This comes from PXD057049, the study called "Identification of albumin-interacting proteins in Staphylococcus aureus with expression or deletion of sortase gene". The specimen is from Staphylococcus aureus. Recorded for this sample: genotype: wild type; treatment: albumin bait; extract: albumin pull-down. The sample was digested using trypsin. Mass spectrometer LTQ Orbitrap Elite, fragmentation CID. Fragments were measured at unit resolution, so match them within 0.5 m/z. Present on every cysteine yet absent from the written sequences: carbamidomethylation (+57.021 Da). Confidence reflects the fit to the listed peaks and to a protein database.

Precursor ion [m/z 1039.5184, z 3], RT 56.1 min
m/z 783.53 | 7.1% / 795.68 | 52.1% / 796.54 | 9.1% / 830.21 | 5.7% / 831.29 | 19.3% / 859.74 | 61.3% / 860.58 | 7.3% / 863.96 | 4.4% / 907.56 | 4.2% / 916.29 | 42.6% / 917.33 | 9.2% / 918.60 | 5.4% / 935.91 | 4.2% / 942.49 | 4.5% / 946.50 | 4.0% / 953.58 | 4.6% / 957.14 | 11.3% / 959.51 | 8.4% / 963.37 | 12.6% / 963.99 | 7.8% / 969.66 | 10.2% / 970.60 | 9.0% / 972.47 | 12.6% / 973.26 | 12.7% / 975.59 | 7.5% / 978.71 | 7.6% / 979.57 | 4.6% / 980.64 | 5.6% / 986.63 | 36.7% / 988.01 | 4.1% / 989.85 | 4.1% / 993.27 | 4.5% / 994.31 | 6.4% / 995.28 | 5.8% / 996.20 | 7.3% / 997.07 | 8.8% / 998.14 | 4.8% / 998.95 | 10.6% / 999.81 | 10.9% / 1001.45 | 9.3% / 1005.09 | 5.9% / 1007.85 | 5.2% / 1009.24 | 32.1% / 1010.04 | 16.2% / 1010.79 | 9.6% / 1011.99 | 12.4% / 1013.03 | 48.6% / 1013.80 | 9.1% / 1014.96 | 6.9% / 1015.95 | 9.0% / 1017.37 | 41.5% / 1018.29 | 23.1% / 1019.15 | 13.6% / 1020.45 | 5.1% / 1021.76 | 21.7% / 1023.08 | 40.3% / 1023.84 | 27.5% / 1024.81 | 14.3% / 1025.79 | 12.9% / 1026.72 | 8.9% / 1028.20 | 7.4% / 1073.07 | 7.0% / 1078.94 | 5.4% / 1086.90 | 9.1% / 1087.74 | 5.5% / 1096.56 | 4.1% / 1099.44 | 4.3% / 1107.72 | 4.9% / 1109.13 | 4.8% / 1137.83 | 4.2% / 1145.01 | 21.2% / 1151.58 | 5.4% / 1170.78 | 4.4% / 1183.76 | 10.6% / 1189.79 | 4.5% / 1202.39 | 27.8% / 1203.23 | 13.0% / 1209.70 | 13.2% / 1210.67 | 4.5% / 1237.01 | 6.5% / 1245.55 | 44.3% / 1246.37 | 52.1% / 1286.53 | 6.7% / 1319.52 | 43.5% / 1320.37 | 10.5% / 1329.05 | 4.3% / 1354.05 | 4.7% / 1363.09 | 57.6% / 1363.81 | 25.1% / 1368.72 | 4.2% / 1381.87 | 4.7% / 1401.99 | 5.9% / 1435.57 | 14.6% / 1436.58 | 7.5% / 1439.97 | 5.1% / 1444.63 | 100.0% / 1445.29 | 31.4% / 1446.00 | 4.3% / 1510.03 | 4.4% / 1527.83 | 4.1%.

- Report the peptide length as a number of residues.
  It contains 28 residues.

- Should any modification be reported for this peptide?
  No, none.

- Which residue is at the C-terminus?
  Lysine, written K.

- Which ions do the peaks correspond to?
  {"795.68": "y14++", "831.29": "y15++", "859.74": "y16++", "916.29": "y17++", "959.51": "y8", "972.47": "y18++", "1023.08": "y19++ or b19++", "1145.01": "y21++", "1183.76": "y10-H2O", "1202.39": "y22++", "1245.55": "y23++", "1286.53": "b11", "1319.52": "y24++", "1363.09": "y25++", "1444.63": "y26++", "1527.83": "b14"}

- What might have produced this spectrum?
  - TQYSFSDDQTLLGAPSGFEITIRELEAK (99%)

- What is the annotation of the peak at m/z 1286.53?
  For m/z 1286.53, the assignment is b11: the first 11 residues (TQYSFSDDQTL), charge 1+.

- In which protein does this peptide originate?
  Formate--tetrahydrofolate ligase (fhs, Q99TD2), residues 488 to 515.

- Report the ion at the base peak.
  The peak at m/z 1444.63 is the ion y26++, which here means the last 26 residues (YSFSDDQTLLGAPSGFEITIRELEAK), charge 2+.

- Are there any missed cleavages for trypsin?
  The count is 1, after R23.